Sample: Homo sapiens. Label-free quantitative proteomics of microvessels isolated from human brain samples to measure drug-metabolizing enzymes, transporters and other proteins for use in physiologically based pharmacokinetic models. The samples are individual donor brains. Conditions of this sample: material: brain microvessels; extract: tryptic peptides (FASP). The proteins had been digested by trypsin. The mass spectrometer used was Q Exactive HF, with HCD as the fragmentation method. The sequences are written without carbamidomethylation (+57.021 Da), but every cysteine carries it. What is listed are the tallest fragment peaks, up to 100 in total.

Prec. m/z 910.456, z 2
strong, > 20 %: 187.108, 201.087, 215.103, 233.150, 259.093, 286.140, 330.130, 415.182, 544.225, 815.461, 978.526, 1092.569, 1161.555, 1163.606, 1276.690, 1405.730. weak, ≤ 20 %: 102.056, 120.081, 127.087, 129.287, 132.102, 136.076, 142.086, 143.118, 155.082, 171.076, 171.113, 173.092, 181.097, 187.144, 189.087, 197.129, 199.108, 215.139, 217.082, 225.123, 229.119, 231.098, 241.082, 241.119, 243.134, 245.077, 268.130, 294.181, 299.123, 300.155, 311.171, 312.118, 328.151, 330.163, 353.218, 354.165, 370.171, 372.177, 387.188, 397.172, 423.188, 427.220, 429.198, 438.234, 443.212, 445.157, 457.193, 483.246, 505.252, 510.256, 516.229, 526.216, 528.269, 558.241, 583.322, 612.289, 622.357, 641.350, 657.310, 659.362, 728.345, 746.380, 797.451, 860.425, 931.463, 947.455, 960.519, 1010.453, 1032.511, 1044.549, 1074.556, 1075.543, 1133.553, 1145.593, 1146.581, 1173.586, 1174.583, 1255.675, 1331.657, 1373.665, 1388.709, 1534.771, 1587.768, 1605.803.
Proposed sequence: DVAEEIANYRPTLDTL - 0.99
Modified residues: none; Molecular formula: C79H126N20O29; Bond coverage: 11 of 15; Taxon: Homo sapiens; Measured neutral mass: 1818.897 Da; Cleavage: one end was not made by the enzyme
Ions assigned: 102.056 [immonium E] | 132.102 [y1] | 136.076 [immonium Y] | 143.118 [internal-VA-CO] | 171.113 [internal-VA] | 173.092 [internal-AE-CO] | 181.097 [internal-PT-H2O] | 187.108 [a2] | 189.087 [internal-DT-CO] | 199.108 [internal-PT] | 201.087 [internal-AE] | 215.103 [b2] | 215.139 [y2-H2O] | 217.082 [internal-DT] | 225.123 [internal-EI-H2O] | 229.119 [internal-LD] | 231.098 [internal-EE-CO] | 233.150 [y2] | 241.082 [internal-EE-H2O] | 243.134 [internal-EI] | 259.093 [internal-EE] | 268.130 [b3-H2O] | 286.140 [b3] | 300.155 [internal-VAE] | 312.118 [internal-AEE-H2O] | 330.130 [internal-AEE] | 330.163 [y3-H2O] | 354.165 [internal-EEI-H2O] | 372.177 [internal-EEI] | 387.188 [a4] | 397.172 [b4-H2O] | 415.182 [b4] | 427.220 [internal-PTLD] | 429.198 [internal-VAEE] | 443.212 [internal-AEEI] | 505.252 [internal-ANYR] | 516.229 [a5] | 526.216 [b5-H2O] | 528.269 [internal-PTLDT] | 544.225 [b5] | 641.350 [y6-H2O] | 657.310 [b6] | 659.362 [y6] | 728.345 [b7] | 797.451 [y7-H2O] | 815.461 [y7] | 960.519 [y8-H2O] | 978.526 [y8] | 1074.556 [y9-H2O] | 1075.543 [y9-NH3] | 1092.569 [y9] | 1133.553 [a10] | 1145.593 [y10-H2O] | 1146.581 [y10-NH3] | 1161.555 [b10] | 1163.606 [y10] | 1276.690 [y11] | 1388.709 [y12-NH3] | 1405.730 [y12] | 1534.771 [y13] | 1587.768 [b14] | 1605.803 [y14]